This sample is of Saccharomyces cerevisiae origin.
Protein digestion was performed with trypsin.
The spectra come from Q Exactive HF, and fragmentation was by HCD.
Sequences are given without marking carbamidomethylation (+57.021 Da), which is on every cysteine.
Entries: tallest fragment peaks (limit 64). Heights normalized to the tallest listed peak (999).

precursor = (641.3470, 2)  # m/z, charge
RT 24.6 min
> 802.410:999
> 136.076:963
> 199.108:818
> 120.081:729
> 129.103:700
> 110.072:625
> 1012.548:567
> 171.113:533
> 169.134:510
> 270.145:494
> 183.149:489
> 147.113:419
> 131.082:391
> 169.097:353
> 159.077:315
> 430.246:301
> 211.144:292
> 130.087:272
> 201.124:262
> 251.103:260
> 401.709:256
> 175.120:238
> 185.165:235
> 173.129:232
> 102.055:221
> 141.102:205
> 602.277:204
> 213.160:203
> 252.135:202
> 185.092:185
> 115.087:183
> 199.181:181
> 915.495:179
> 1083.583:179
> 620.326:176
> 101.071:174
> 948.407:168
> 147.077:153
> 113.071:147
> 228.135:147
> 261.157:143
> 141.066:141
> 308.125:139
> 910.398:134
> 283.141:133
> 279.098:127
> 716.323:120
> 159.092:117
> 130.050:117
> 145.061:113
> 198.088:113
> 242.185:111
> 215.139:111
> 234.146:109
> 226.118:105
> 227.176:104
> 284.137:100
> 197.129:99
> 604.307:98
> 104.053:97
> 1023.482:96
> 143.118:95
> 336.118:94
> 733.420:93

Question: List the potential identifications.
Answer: TPAPLPTSSPWK
Probability correct: 99%

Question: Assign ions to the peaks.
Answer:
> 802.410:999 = y7
> 136.076:963 = none
> 199.108:818 = b2
> 120.081:729 = none
> 129.103:700 = y1-H2O
> 110.072:625 = none
> 1012.548:567 = y9
> 171.113:533 = a2
> 169.134:510 = none
> 270.145:494 = b3
> 183.149:489 = none
> 147.113:419 = y1
> 131.082:391 = none
> 169.097:353 = none
> 159.077:315 = none
> 430.246:301 = y3
> 211.144:292 = none
> 130.087:272 = y1-NH3
> 201.124:262 = none
> 251.103:260 = none
> 401.709:256 = y7++
> 175.120:238 = none
> 185.165:235 = none
> 173.129:232 = none
> 102.055:221 = none
> 141.102:205 = none
> 602.277:204 = none
> 213.160:203 = none
> 252.135:202 = b3-H2O
> 185.092:185 = none
> 115.087:183 = none
> 199.181:181 = none
> 915.495:179 = y8
> 1083.583:179 = y10
> 620.326:176 = none
> 101.071:174 = none
> 948.407:168 = none
> 147.077:153 = none
> 113.071:147 = none
> 228.135:147 = none
> 261.157:143 = none
> 141.066:141 = none
> 308.125:139 = none
> 910.398:134 = none
> 283.141:133 = none
> 279.098:127 = none
> 716.323:120 = none
> 159.092:117 = imm(W)
> 130.050:117 = none
> 145.061:113 = none
> 198.088:113 = none
> 242.185:111 = none
> 215.139:111 = none
> 234.146:109 = none
> 226.118:105 = none
> 227.176:104 = none
> 284.137:100 = none
> 197.129:99 = none
> 604.307:98 = y5
> 104.053:97 = none
> 1023.482:96 = none
> 143.118:95 = none
> 336.118:94 = none
> 733.420:93 = none

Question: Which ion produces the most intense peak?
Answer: mz=802.410; ion=y7; description=the last 7 residues (PTSSPWK), charge 1+

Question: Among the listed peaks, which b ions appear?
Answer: b2 and b3.